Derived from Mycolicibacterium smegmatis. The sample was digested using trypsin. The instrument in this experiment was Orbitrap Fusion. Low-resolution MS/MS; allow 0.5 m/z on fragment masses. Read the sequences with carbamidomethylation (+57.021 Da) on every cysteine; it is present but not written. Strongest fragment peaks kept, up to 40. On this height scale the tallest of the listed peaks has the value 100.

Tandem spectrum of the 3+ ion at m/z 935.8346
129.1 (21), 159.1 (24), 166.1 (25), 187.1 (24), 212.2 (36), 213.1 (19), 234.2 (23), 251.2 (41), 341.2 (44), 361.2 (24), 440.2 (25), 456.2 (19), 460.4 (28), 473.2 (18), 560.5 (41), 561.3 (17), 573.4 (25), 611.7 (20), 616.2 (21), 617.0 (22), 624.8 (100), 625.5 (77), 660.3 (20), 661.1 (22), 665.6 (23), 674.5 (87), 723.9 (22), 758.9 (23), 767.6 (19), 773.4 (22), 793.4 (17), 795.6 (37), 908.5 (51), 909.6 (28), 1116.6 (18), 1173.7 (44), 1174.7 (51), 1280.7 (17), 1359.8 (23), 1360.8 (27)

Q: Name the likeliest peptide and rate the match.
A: LSIKHDVDPNEVVSVGDEVEALVLTK, probability 99%

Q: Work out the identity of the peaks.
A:
| m/z | ion |
|---|---|
| 129.1 | y(1)-H2O |
| 361.2 | y(3) |
| 460.4 | y(4) |
| 560.5 | b(10)^2 |
| 573.4 | y(5) |
| 624.8 | b(11)^2 |
| 674.5 | b(12)^2 |
| 723.9 | b(13)^2 |
| 767.6 | b(14)^2 |
| 773.4 | y(7) |
| 793.4 | b(7) |
| 908.5 | b(8) |
| 909.6 | b(8) isotope |
| 1116.6 | y(10) |
| 1173.7 | y(11) |
| 1359.8 | y(13) |

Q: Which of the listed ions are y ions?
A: y3, y4, y5, y7, y10, y11 and y13.

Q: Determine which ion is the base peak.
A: The ion observed at m/z 624.8 is b(11)^2. It represents the first 11 residues (LSIKHDVDPNE), charge 2+.

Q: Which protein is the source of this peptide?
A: Small ribosomal subunit protein bS1 (rpsA, A0QYY6), residues 68 to 93.